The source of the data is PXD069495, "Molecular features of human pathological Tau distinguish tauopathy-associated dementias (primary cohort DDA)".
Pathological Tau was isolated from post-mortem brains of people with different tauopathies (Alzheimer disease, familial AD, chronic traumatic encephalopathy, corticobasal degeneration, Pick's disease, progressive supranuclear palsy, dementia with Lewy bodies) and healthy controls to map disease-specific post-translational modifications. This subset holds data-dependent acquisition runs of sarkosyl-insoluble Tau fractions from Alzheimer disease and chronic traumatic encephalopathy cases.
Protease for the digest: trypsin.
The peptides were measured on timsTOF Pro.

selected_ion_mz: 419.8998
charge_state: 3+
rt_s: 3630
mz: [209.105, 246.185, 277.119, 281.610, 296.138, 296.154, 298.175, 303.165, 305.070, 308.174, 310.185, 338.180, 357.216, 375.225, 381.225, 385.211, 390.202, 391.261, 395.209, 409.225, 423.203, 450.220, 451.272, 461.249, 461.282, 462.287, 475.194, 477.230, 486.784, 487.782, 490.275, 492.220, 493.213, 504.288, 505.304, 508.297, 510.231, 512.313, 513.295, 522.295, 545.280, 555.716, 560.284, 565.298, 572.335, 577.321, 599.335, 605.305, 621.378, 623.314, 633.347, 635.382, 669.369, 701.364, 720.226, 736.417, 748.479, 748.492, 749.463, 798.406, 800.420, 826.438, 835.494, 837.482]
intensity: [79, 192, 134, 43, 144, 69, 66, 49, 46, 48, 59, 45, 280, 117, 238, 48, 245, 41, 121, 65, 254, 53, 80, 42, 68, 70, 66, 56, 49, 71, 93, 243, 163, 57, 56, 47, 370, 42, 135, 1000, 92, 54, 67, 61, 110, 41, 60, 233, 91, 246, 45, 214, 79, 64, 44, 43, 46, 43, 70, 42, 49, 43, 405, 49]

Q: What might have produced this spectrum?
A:
#1 DVAHSIIFEVK	0.99

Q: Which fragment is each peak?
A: 209.105 -> AH internal | 246.185 -> y2 | 277.119 -> FE internal | 296.138 -> AHS internal | 308.174 -> VAH internal | 357.216 -> y3-H2O | 375.225 -> y3 | 390.202 -> IFE internal | 395.209 -> a4 | 409.225 -> AHSI internal | 423.203 -> b4 | 451.272 -> HSII internal | 461.282 -> SIIF internal | 486.784 -> y8(2+) | 492.220 -> b5-H2O | 504.288 -> y4-H2O | 510.231 -> b5 | 513.295 -> y9-H2O(2+) | 522.295 -> y4 | 605.305 -> b6-H2O | 623.314 -> b6 | 635.382 -> y5 | 736.417 -> b7 | 748.479 -> y6 | 835.494 -> y7